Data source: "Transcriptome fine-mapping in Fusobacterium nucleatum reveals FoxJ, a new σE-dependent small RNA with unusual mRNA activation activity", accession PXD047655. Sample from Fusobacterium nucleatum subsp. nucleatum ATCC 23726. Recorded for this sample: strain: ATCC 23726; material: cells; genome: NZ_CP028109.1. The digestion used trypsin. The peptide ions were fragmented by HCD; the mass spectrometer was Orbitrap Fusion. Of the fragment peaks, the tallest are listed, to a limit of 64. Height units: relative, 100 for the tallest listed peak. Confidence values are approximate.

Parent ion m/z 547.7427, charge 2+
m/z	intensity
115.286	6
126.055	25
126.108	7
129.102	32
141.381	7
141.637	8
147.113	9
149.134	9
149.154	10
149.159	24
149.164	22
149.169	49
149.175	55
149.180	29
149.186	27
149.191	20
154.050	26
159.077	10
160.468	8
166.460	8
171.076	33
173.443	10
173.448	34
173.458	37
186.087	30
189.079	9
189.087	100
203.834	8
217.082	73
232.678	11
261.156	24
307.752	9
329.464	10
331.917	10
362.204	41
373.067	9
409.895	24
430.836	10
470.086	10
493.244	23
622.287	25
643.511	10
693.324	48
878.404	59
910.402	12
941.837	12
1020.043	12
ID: SEGQAEMTNK
Confidence: firm
Close rivals: none
Theoretical neutral mass: 1093.4710 Da
Error: -0.1 ppm
Share of listed intensity explained: 40%
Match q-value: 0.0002
Protein: Autotransporter beta-domain protein (HMPREF0397_1159, D5RD74)
Protein's organism: Fusobacterium nucleatum
Neutral mass: 1093.471 Da
Residues whose order the peaks leave open: S1-E2, G3-Q4
What each peak is: a2 = 189.09; b2 = 217.08; y8 = 878.40; y6 = 693.32; y3 = 362.20; y1-H2O = 129.10; y5 = 622.29; y2 = 261.16; y4 = 493.24; y1 = 147.11